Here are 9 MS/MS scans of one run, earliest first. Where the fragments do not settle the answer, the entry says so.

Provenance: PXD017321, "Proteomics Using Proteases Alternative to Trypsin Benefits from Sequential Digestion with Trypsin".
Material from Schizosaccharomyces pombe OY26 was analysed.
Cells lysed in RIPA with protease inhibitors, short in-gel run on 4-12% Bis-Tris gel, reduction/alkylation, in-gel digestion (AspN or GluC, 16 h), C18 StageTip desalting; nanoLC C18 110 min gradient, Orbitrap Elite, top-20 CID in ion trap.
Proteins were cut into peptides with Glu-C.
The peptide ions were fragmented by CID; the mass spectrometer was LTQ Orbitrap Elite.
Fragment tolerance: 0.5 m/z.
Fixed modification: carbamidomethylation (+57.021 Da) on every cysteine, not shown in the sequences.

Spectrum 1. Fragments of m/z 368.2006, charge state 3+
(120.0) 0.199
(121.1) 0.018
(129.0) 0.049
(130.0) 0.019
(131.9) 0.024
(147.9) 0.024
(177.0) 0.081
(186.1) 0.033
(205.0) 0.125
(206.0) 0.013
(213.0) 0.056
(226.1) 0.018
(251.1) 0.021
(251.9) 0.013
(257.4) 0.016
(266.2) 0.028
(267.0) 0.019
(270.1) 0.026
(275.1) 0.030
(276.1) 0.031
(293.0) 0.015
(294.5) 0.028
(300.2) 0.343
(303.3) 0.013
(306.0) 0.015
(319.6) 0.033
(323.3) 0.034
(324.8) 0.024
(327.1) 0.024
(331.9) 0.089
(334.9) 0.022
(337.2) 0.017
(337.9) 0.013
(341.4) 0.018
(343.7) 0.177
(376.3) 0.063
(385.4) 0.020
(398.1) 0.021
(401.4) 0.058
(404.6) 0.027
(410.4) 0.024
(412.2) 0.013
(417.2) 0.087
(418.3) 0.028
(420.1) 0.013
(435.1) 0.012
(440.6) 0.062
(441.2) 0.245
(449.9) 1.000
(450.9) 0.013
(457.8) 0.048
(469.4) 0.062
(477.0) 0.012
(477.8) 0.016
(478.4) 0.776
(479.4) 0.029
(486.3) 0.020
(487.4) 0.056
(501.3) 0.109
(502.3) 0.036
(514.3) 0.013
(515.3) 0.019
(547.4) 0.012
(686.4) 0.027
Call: FGPDGKPKKE [99%]
Peaks accounted for:
(120.0) 0.199 = F immonium
(121.1) 0.018 = ?
(129.0) 0.049 = ?
(130.0) 0.019 = ?
(131.9) 0.024 = ?
(147.9) 0.024 = y1
(177.0) 0.081 = a2
(186.1) 0.033 = ?
(205.0) 0.125 = b2
(206.0) 0.013 = ?
(213.0) 0.056 = ?
(226.1) 0.018 = ?
(251.1) 0.021 = ?
(251.9) 0.013 = ?
(257.4) 0.016 = ?
(266.2) 0.028 = ?
(267.0) 0.019 = ?
(270.1) 0.026 = ?
(275.1) 0.030 = ?
(276.1) 0.031 = y2
(293.0) 0.015 = ?
(294.5) 0.028 = ?
(300.2) 0.343 = y8 3+
(303.3) 0.013 = ?
(306.0) 0.015 = ?
(319.6) 0.033 = ?
(323.3) 0.034 = ?
(324.8) 0.024 = ?
(327.1) 0.024 = ?
(331.9) 0.089 = ?
(334.9) 0.022 = ?
(337.2) 0.017 = ?
(337.9) 0.013 = ?
(341.4) 0.018 = ?
(343.7) 0.177 = y6 2+
(376.3) 0.063 = ?
(385.4) 0.020 = ?
(398.1) 0.021 = ?
(401.4) 0.058 = y7 2+
(404.6) 0.027 = ?
(410.4) 0.024 = ?
(412.2) 0.013 = ?
(417.2) 0.087 = b4
(418.3) 0.028 = b4 isotope
(420.1) 0.013 = ?
(435.1) 0.012 = ?
(440.6) 0.062 = ?
(441.2) 0.245 = y8-NH3 2+ or y8-H2O 2+
(449.9) 1.000 = y8 2+
(450.9) 0.013 = ?
(457.8) 0.048 = ?
(469.4) 0.062 = ?
(477.0) 0.012 = ?
(477.8) 0.016 = ?
(478.4) 0.776 = y9 2+ or b9 2+
(479.4) 0.029 = ?
(486.3) 0.020 = ?
(487.4) 0.056 = ?
(501.3) 0.109 = y4
(502.3) 0.036 = y4 isotope
(514.3) 0.013 = ?
(515.3) 0.019 = ?
(547.4) 0.012 = ?
(686.4) 0.027 = y6

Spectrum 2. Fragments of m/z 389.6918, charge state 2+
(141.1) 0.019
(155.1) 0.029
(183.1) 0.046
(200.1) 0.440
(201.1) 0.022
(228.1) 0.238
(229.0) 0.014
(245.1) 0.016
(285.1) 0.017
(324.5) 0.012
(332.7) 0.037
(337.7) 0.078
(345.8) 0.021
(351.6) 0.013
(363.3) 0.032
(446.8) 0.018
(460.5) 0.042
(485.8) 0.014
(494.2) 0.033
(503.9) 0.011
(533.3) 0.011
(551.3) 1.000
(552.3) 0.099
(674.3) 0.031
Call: NIGMKSE [99%]
Peaks accounted for:
(141.1) 0.019 = ?
(155.1) 0.029 = ?
(183.1) 0.046 = ?
(200.1) 0.440 = a2
(201.1) 0.022 = ?
(228.1) 0.238 = b2
(229.0) 0.014 = ?
(245.1) 0.016 = ?
(285.1) 0.017 = b3
(324.5) 0.012 = ?
(332.7) 0.037 = y6 2+
(337.7) 0.078 = ?
(345.8) 0.021 = ?
(351.6) 0.013 = ?
(363.3) 0.032 = y3
(446.8) 0.018 = ?
(460.5) 0.042 = ?
(485.8) 0.014 = ?
(494.2) 0.033 = y4
(503.9) 0.011 = ?
(533.3) 0.011 = y5-H2O
(551.3) 1.000 = y5
(552.3) 0.099 = y5 isotope
(674.3) 0.031 = ?

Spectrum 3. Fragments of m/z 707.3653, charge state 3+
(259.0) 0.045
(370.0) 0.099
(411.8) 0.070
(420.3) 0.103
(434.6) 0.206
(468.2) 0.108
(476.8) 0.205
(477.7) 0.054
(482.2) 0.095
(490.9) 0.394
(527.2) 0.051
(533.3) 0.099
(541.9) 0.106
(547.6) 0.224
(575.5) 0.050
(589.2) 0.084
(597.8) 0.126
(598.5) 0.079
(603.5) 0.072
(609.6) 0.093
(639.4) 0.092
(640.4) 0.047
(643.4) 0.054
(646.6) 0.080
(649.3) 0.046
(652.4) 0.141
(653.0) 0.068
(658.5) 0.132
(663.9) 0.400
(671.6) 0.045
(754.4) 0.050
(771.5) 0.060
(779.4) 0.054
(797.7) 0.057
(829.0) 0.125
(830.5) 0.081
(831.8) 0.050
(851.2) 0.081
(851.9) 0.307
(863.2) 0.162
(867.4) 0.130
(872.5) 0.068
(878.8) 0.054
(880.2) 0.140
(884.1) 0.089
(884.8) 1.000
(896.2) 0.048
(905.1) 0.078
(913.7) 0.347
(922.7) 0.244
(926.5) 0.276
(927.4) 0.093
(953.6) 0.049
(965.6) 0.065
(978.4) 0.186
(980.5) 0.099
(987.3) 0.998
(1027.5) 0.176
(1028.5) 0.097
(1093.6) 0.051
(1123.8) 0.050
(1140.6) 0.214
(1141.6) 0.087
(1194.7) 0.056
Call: LTHCKNIILTPHIGGSTEE [99%]
Peaks accounted for:
(259.0) 0.045 = y2-H2O
(370.0) 0.099 = ?
(411.8) 0.070 = ?
(420.3) 0.103 = ?
(434.6) 0.206 = b7 2+
(468.2) 0.108 = ?
(476.8) 0.205 = ?
(477.7) 0.054 = ?
(482.2) 0.095 = ?
(490.9) 0.394 = b8 2+
(527.2) 0.051 = ?
(533.3) 0.099 = ?
(541.9) 0.106 = ?
(547.6) 0.224 = b9 2+
(575.5) 0.050 = ?
(589.2) 0.084 = ?
(597.8) 0.126 = b10 2+
(598.5) 0.079 = ?
(603.5) 0.072 = ?
(609.6) 0.093 = ?
(639.4) 0.092 = ?
(640.4) 0.047 = b5
(643.4) 0.054 = ?
(646.6) 0.080 = b11 2+
(649.3) 0.046 = ?
(652.4) 0.141 = ?
(653.0) 0.068 = ?
(658.5) 0.132 = b18 3+
(663.9) 0.400 = ?
(671.6) 0.045 = ?
(754.4) 0.050 = b6
(771.5) 0.060 = b13 2+
(779.4) 0.054 = ?
(797.7) 0.057 = ?
(829.0) 0.125 = ?
(830.5) 0.081 = ?
(831.8) 0.050 = ?
(851.2) 0.081 = ?
(851.9) 0.307 = ?
(863.2) 0.162 = b16-H2O 2+
(867.4) 0.130 = b7
(872.5) 0.068 = ?
(878.8) 0.054 = ?
(880.2) 0.140 = ?
(884.1) 0.089 = ?
(884.8) 1.000 = y16 2+
(896.2) 0.048 = ?
(905.1) 0.078 = ?
(913.7) 0.347 = b17-H2O 2+
(922.7) 0.244 = b17 2+
(926.5) 0.276 = y9
(927.4) 0.093 = y9 isotope
(953.6) 0.049 = y17 2+
(965.6) 0.065 = ?
(978.4) 0.186 = ?
(980.5) 0.099 = b8
(987.3) 0.998 = b18 2+
(1027.5) 0.176 = y10
(1028.5) 0.097 = y10 isotope
(1093.6) 0.051 = b9
(1123.8) 0.050 = ?
(1140.6) 0.214 = y11
(1141.6) 0.087 = y11 isotope
(1194.7) 0.056 = b10

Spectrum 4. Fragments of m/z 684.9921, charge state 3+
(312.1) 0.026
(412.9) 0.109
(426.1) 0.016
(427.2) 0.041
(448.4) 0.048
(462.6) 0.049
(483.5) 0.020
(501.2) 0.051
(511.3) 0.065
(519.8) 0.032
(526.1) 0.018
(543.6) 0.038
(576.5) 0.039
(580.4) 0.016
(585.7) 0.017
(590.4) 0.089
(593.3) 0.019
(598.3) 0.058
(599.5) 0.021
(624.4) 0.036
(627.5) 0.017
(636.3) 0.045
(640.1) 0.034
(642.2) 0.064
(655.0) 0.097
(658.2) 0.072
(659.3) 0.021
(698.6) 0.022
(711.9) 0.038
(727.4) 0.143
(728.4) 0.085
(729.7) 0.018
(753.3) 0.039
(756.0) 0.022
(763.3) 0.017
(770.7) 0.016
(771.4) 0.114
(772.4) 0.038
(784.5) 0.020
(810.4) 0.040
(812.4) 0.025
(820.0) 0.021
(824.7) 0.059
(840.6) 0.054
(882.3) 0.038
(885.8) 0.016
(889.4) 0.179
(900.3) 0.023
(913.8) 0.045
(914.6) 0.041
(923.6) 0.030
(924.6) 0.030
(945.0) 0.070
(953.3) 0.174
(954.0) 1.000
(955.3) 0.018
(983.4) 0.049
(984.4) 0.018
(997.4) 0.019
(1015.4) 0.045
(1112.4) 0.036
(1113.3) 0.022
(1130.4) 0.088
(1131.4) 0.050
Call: IIKGVSEPVDDELDHEEE [99%]
Peaks accounted for:
(312.1) 0.026 = ?
(412.9) 0.109 = b8 2+
(426.1) 0.016 = ?
(427.2) 0.041 = ?
(448.4) 0.048 = ?
(462.6) 0.049 = ?
(483.5) 0.020 = ?
(501.2) 0.051 = ?
(511.3) 0.065 = b5
(519.8) 0.032 = b10 2+
(526.1) 0.018 = ?
(543.6) 0.038 = ?
(576.5) 0.039 = ?
(580.4) 0.016 = ?
(585.7) 0.017 = ?
(590.4) 0.089 = ?
(593.3) 0.019 = ?
(598.3) 0.058 = b6
(599.5) 0.021 = b6 isotope
(624.4) 0.036 = ?
(627.5) 0.017 = ?
(636.3) 0.045 = ?
(640.1) 0.034 = ?
(642.2) 0.064 = ?
(655.0) 0.097 = y11-H2O 2+
(658.2) 0.072 = y5
(659.3) 0.021 = y5 isotope
(698.6) 0.022 = b13 2+
(711.9) 0.038 = ?
(727.4) 0.143 = b7
(728.4) 0.085 = ?
(729.7) 0.018 = ?
(753.3) 0.039 = y6-H2O
(756.0) 0.022 = b14 2+
(763.3) 0.017 = ?
(770.7) 0.016 = ?
(771.4) 0.114 = y6
(772.4) 0.038 = y6 isotope
(784.5) 0.020 = ?
(810.4) 0.040 = ?
(812.4) 0.025 = ?
(820.0) 0.021 = ?
(824.7) 0.059 = ?
(840.6) 0.054 = ?
(882.3) 0.038 = y7-H2O
(885.8) 0.016 = ?
(889.4) 0.179 = b16 2+
(900.3) 0.023 = y7
(913.8) 0.045 = ?
(914.6) 0.041 = ?
(923.6) 0.030 = b9
(924.6) 0.030 = ?
(945.0) 0.070 = ?
(953.3) 0.174 = b17 2+
(954.0) 1.000 = ?
(955.3) 0.018 = ?
(983.4) 0.049 = ?
(984.4) 0.018 = ?
(997.4) 0.019 = ?
(1015.4) 0.045 = y8
(1112.4) 0.036 = ?
(1113.3) 0.022 = ?
(1130.4) 0.088 = y9
(1131.4) 0.050 = y9 isotope

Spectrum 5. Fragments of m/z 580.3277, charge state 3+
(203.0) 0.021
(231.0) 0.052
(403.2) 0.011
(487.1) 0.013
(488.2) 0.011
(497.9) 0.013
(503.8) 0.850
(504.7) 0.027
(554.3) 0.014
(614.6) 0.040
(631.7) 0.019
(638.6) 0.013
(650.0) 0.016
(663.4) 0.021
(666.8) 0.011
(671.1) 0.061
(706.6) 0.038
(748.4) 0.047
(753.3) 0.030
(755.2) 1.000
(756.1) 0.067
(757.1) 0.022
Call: TEPALIAARVTKGPVSE [90%]
Peaks accounted for:
(203.0) 0.021 = a2
(231.0) 0.052 = b2
(403.2) 0.011 = ?
(487.1) 0.013 = ?
(488.2) 0.011 = ?
(497.9) 0.013 = ?
(503.8) 0.850 = y15 3+
(504.7) 0.027 = ?
(554.3) 0.014 = ?
(614.6) 0.040 = y12 2+
(631.7) 0.019 = ?
(638.6) 0.013 = ?
(650.0) 0.016 = ?
(663.4) 0.021 = ?
(666.8) 0.011 = ?
(671.1) 0.061 = y13 2+
(706.6) 0.038 = y14 2+
(748.4) 0.047 = ?
(753.3) 0.030 = b15 2+
(755.2) 1.000 = y15 2+
(756.1) 0.067 = ?
(757.1) 0.022 = ?

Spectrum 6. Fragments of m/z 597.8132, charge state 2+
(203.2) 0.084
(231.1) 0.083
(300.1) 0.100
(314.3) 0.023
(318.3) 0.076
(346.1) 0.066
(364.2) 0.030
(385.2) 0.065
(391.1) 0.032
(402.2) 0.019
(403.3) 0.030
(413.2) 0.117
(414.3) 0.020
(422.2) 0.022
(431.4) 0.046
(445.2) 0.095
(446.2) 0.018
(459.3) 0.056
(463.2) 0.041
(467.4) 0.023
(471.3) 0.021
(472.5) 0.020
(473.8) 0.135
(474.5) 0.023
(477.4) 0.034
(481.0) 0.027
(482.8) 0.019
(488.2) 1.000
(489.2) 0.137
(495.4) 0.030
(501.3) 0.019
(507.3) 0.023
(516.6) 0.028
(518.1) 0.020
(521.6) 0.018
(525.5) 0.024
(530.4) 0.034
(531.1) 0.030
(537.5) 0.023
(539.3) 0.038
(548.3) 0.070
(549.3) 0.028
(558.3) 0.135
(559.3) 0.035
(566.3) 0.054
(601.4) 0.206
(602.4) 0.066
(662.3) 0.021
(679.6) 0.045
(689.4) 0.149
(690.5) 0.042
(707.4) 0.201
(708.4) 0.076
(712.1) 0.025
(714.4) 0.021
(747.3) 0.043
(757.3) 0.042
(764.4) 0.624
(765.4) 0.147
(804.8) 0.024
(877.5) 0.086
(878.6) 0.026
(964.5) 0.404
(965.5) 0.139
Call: VMSLYIPRSE [99%]
Peaks accounted for:
(203.2) 0.084 = a2
(231.1) 0.083 = b2
(300.1) 0.100 = b3-H2O
(314.3) 0.023 = ?
(318.3) 0.076 = ?
(346.1) 0.066 = ?
(364.2) 0.030 = ?
(385.2) 0.065 = ?
(391.1) 0.032 = y3
(402.2) 0.019 = ?
(403.3) 0.030 = a4
(413.2) 0.117 = b4-H2O
(414.3) 0.020 = b4-H2O isotope
(422.2) 0.022 = ?
(431.4) 0.046 = b4
(445.2) 0.095 = ?
(446.2) 0.018 = ?
(459.3) 0.056 = ?
(463.2) 0.041 = ?
(467.4) 0.023 = ?
(471.3) 0.021 = y4-NH3
(472.5) 0.020 = ?
(473.8) 0.135 = y8-H2O 2+
(474.5) 0.023 = ?
(477.4) 0.034 = ?
(481.0) 0.027 = ?
(482.8) 0.019 = ?
(488.2) 1.000 = y4
(489.2) 0.137 = y4 isotope
(495.4) 0.030 = ?
(501.3) 0.019 = ?
(507.3) 0.023 = ?
(516.6) 0.028 = ?
(518.1) 0.020 = ?
(521.6) 0.018 = ?
(525.5) 0.024 = ?
(530.4) 0.034 = ?
(531.1) 0.030 = ?
(537.5) 0.023 = ?
(539.3) 0.038 = ?
(548.3) 0.070 = y9 2+
(549.3) 0.028 = ?
(558.3) 0.135 = ?
(559.3) 0.035 = ?
(566.3) 0.054 = a5
(601.4) 0.206 = y5
(602.4) 0.066 = y5 isotope
(662.3) 0.021 = ?
(679.6) 0.045 = ?
(689.4) 0.149 = b6-H2O
(690.5) 0.042 = b6-H2O isotope
(707.4) 0.201 = b6
(708.4) 0.076 = b6 isotope
(712.1) 0.025 = ?
(714.4) 0.021 = ?
(747.3) 0.043 = y6-NH3
(757.3) 0.042 = ?
(764.4) 0.624 = y6
(765.4) 0.147 = y6 isotope
(804.8) 0.024 = ?
(877.5) 0.086 = y7
(878.6) 0.026 = y7 isotope
(964.5) 0.404 = y8
(965.5) 0.139 = y8 isotope

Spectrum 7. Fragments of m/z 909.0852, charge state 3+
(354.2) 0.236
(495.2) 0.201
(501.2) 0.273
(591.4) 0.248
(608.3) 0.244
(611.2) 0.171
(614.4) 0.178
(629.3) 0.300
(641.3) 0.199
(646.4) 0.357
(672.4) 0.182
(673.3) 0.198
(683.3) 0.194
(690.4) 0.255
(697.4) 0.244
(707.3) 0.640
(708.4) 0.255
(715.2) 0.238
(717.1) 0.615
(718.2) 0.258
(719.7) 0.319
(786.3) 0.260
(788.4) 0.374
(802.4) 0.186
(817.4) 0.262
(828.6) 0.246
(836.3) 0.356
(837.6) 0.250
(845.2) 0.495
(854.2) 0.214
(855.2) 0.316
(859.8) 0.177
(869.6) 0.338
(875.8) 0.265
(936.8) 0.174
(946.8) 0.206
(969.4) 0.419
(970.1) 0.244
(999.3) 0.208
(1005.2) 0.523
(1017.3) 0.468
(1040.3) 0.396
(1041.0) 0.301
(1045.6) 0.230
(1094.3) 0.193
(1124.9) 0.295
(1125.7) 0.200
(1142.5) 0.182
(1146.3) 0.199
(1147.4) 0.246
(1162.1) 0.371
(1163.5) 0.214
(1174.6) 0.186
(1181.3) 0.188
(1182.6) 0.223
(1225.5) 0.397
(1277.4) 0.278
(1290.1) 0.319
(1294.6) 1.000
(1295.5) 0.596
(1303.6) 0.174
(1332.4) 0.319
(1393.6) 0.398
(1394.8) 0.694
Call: SNPPVLVEDETIVDAEDGGAAQNQQE [99%]
Peaks accounted for:
(354.2) 0.236 = ?
(495.2) 0.201 = b5
(501.2) 0.273 = ?
(591.4) 0.248 = ?
(608.3) 0.244 = b6
(611.2) 0.171 = ?
(614.4) 0.178 = ?
(629.3) 0.300 = ?
(641.3) 0.199 = ?
(646.4) 0.357 = ?
(672.4) 0.182 = ?
(673.3) 0.198 = ?
(683.3) 0.194 = ?
(690.4) 0.255 = ?
(697.4) 0.244 = b13 2+
(707.3) 0.640 = b7
(708.4) 0.255 = b7 isotope
(715.2) 0.238 = ?
(717.1) 0.615 = y6
(718.2) 0.258 = y6 isotope
(719.7) 0.319 = ?
(786.3) 0.260 = ?
(788.4) 0.374 = ?
(802.4) 0.186 = ?
(817.4) 0.262 = ?
(828.6) 0.246 = ?
(836.3) 0.356 = b8
(837.6) 0.250 = ?
(845.2) 0.495 = y8
(854.2) 0.214 = ?
(855.2) 0.316 = b16 2+
(859.8) 0.177 = ?
(869.6) 0.338 = ?
(875.8) 0.265 = ?
(936.8) 0.174 = ?
(946.8) 0.206 = ?
(969.4) 0.419 = b19 2+
(970.1) 0.244 = ?
(999.3) 0.208 = y10-H2O
(1005.2) 0.523 = b20 2+
(1017.3) 0.468 = y10
(1040.3) 0.396 = b21 2+
(1041.0) 0.301 = ?
(1045.6) 0.230 = ?
(1094.3) 0.193 = ?
(1124.9) 0.295 = ?
(1125.7) 0.200 = ?
(1142.5) 0.182 = ?
(1146.3) 0.199 = y11
(1147.4) 0.246 = ?
(1162.1) 0.371 = ?
(1163.5) 0.214 = b11-H2O
(1174.6) 0.186 = ?
(1181.3) 0.188 = b11
(1182.6) 0.223 = ?
(1225.5) 0.397 = b24 2+
(1277.4) 0.278 = ?
(1290.1) 0.319 = b25 2+
(1294.6) 1.000 = b12
(1295.5) 0.596 = b12 isotope
(1303.6) 0.174 = ?
(1332.4) 0.319 = y13
(1393.6) 0.398 = b13
(1394.8) 0.694 = ?

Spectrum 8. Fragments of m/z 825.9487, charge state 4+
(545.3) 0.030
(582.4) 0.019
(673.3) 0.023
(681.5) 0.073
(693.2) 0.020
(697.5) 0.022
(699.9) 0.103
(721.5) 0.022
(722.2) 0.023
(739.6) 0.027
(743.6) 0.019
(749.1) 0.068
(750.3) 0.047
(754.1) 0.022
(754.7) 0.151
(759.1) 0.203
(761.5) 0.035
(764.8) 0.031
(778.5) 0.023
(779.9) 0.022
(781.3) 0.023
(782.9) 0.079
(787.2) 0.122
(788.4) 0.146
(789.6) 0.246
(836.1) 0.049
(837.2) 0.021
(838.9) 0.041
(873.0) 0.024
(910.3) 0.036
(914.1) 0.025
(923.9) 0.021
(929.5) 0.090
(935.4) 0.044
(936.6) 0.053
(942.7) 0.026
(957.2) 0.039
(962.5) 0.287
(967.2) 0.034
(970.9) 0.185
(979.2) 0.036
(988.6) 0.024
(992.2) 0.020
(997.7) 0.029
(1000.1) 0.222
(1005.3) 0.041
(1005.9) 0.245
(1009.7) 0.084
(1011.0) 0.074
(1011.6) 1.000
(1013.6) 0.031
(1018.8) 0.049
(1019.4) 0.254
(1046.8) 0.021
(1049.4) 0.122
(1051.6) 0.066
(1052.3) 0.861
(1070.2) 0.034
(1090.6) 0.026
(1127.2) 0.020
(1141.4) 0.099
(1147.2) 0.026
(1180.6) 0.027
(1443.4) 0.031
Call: GVLPGAGTSFVKASLRLGDIPTNNFDQKLGVE [99%]
Peaks accounted for:
(545.3) 0.030 = y5
(582.4) 0.019 = ?
(673.3) 0.023 = y6
(681.5) 0.073 = ?
(693.2) 0.020 = ?
(697.5) 0.022 = ?
(699.9) 0.103 = ?
(721.5) 0.022 = ?
(722.2) 0.023 = ?
(739.6) 0.027 = ?
(743.6) 0.019 = ?
(749.1) 0.068 = ?
(750.3) 0.047 = ?
(754.1) 0.022 = ?
(754.7) 0.151 = ?
(759.1) 0.203 = ?
(761.5) 0.035 = ?
(764.8) 0.031 = ?
(778.5) 0.023 = ?
(779.9) 0.022 = ?
(781.3) 0.023 = ?
(782.9) 0.079 = ?
(787.2) 0.122 = ?
(788.4) 0.146 = y7
(789.6) 0.246 = b24 3+
(836.1) 0.049 = ?
(837.2) 0.021 = ?
(838.9) 0.041 = ?
(873.0) 0.024 = ?
(910.3) 0.036 = ?
(914.1) 0.025 = ?
(923.9) 0.021 = ?
(929.5) 0.090 = ?
(935.4) 0.044 = y8
(936.6) 0.053 = ?
(942.7) 0.026 = ?
(957.2) 0.039 = ?
(962.5) 0.287 = ?
(967.2) 0.034 = ?
(970.9) 0.185 = b20 2+
(979.2) 0.036 = ?
(988.6) 0.024 = ?
(992.2) 0.020 = ?
(997.7) 0.029 = ?
(1000.1) 0.222 = b29 3+
(1005.3) 0.041 = ?
(1005.9) 0.245 = ?
(1009.7) 0.084 = ?
(1011.0) 0.074 = ?
(1011.6) 1.000 = y29 3+
(1013.6) 0.031 = ?
(1018.8) 0.049 = ?
(1019.4) 0.254 = b21 2+
(1046.8) 0.021 = ?
(1049.4) 0.122 = y9
(1051.6) 0.066 = ?
(1052.3) 0.861 = b31 3+
(1070.2) 0.034 = ?
(1090.6) 0.026 = ?
(1127.2) 0.020 = ?
(1141.4) 0.099 = ?
(1147.2) 0.026 = ?
(1180.6) 0.027 = ?
(1443.4) 0.031 = ?

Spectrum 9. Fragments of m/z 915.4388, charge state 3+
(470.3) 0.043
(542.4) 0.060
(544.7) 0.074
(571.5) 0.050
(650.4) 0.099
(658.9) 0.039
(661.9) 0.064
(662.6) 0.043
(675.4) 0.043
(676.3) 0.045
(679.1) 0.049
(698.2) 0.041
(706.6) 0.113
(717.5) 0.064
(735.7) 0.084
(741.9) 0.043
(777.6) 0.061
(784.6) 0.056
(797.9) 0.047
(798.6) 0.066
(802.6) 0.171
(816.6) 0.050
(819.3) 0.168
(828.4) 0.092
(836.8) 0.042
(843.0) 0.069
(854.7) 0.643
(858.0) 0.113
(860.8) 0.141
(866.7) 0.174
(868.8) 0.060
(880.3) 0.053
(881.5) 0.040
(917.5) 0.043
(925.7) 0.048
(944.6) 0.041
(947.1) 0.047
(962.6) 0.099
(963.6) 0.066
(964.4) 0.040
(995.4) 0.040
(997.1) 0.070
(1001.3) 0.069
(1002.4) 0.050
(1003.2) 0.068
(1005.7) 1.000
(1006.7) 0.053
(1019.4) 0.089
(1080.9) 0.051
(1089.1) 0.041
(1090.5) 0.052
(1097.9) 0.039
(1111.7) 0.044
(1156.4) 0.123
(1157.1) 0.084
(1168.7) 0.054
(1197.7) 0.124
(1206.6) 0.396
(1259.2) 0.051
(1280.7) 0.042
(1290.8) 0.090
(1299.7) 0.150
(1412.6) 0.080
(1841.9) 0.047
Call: ITDSAAGSVDPNVLAAATAGQVGENTWE [60%]
Peaks accounted for:
(470.3) 0.043 = b5-H2O
(542.4) 0.060 = ?
(544.7) 0.074 = ?
(571.5) 0.050 = ?
(650.4) 0.099 = ?
(658.9) 0.039 = ?
(661.9) 0.064 = ?
(662.6) 0.043 = ?
(675.4) 0.043 = a8
(676.3) 0.045 = ?
(679.1) 0.049 = ?
(698.2) 0.041 = ?
(706.6) 0.113 = b15 2+
(717.5) 0.064 = y6-H2O
(735.7) 0.084 = y6
(741.9) 0.043 = b16 2+
(777.6) 0.061 = b17 2+
(784.6) 0.056 = b9-H2O
(797.9) 0.047 = ?
(798.6) 0.066 = ?
(802.6) 0.171 = b9
(816.6) 0.050 = y7-H2O
(819.3) 0.168 = b18-H2O 2+
(828.4) 0.092 = b18 2+
(836.8) 0.042 = ?
(843.0) 0.069 = ?
(854.7) 0.643 = b19-H2O 2+
(858.0) 0.113 = ?
(860.8) 0.141 = ?
(866.7) 0.174 = ?
(868.8) 0.060 = ?
(880.3) 0.053 = ?
(881.5) 0.040 = ?
(917.5) 0.043 = b10
(925.7) 0.048 = ?
(944.6) 0.041 = y8-H2O
(947.1) 0.047 = b21-H2O 2+
(962.6) 0.099 = y8
(963.6) 0.066 = y8 isotope
(964.4) 0.040 = ?
(995.4) 0.040 = ?
(997.1) 0.070 = ?
(1001.3) 0.069 = ?
(1002.4) 0.050 = ?
(1003.2) 0.068 = ?
(1005.7) 1.000 = b22 2+
(1006.7) 0.053 = ?
(1019.4) 0.089 = y9
(1080.9) 0.051 = ?
(1089.1) 0.041 = ?
(1090.5) 0.052 = y10
(1097.9) 0.039 = ?
(1111.7) 0.044 = b12-NH3
(1156.4) 0.123 = ?
(1157.1) 0.084 = ?
(1168.7) 0.054 = ?
(1197.7) 0.124 = ?
(1206.6) 0.396 = ?
(1259.2) 0.051 = ?
(1280.7) 0.042 = ?
(1290.8) 0.090 = ?
(1299.7) 0.150 = ?
(1412.6) 0.080 = ?
(1841.9) 0.047 = ?